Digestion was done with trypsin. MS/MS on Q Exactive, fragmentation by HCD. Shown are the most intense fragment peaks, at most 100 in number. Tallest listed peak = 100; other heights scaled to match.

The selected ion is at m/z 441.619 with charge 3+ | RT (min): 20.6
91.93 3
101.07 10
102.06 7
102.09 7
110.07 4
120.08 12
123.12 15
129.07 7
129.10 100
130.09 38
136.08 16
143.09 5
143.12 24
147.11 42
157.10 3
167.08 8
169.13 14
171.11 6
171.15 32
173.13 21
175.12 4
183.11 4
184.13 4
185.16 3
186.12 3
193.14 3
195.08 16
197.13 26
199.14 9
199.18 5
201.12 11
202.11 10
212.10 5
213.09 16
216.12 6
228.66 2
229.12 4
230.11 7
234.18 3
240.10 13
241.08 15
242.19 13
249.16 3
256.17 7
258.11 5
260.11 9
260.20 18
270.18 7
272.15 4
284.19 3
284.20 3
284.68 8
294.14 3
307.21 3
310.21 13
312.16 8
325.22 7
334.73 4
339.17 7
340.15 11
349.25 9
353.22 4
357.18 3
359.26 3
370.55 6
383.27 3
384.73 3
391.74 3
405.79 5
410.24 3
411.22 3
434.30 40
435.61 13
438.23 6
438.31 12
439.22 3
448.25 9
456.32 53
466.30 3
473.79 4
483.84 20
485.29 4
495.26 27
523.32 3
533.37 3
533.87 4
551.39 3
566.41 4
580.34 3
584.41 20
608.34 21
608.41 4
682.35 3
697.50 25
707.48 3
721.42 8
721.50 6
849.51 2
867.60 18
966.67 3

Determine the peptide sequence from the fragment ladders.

The precursor appears at m/z 441.619 with charge 3+; its neutral mass is 1321.835 Da.

y ions, from the C-terminus, starting at water plus a proton (19.018):
y1 147.11: +128.09 = K
y2 260.20: +113.09 = L/I
y3 359.26: +99.06 = V
y4 456.32: +97.06 = P
y5 584.41: +128.09 = K
y6 697.50: +113.09 = L/I
y8 867.60: +170.10 = a gap that may be A + V, or G + L/I (this step gives no order)
y9 966.67: +99.07 = V
From the final y ion to the whole peptide (MH+): 356.17 = residues left unassigned

b series, N-terminal end first, starting from the mass of a proton (1.007):
b2 258.11: +257.10 = a gap that may be A + W, or C(+57.02) + P, or E + Q (this step gives no order)
b3 357.18: +99.07 = V

Sequence with mass gaps: <gap 257.10>VV<gap 170.10>LKPVLK. Leu and Ile weigh the same, so both are written L.

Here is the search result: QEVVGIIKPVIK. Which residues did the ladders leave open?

Gap 257.10 -> QE (257.101)
Gap 170.10 -> GI (170.106)
Total: 1321.833 Da calculated, 1321.835 Da from the precursor.

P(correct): 99%
Fragment matches:
101.07 a1
102.06 imm. E
129.10 y1-H2O
130.09 y1-NH3
143.12 internal GI-CO
147.11 y1
157.10 internal VG
169.13 internal PV-CO
171.11 internal GI
171.15 internal VV-CO
197.13 internal PV
199.14 internal VV
201.12 internal EV-CO
228.66 y4^2+
229.12 internal EV
230.11 a2
240.10 b2-H2O
241.08 b2-NH3
242.19 y2-H2O
256.17 internal VVG
258.11 b2
260.20 y2
270.18 internal VGI
284.20 y5-NH3^2+
310.21 internal PVI
325.22 internal KPV
339.17 b3-H2O
340.15 b3-NH3
349.25 y6^2+
357.18 b3
359.26 y3
383.27 internal VGII
405.79 y7^2+
434.30 y8^2+
435.61 p-H2O^3+
438.23 b4-H2O
438.31 y4-H2O
439.22 b4-NH3
456.32 y4
473.79 b9-H2O^2+
483.84 y9^2+
495.26 b5-H2O
523.32 b10-H2O^2+
533.37 y10^2+
533.87 y10^2+ 13C
584.41 y5
608.34 b6-H2O
697.50 y6
721.42 b7-H2O
849.51 b8-H2O
867.60 y8
966.67 y9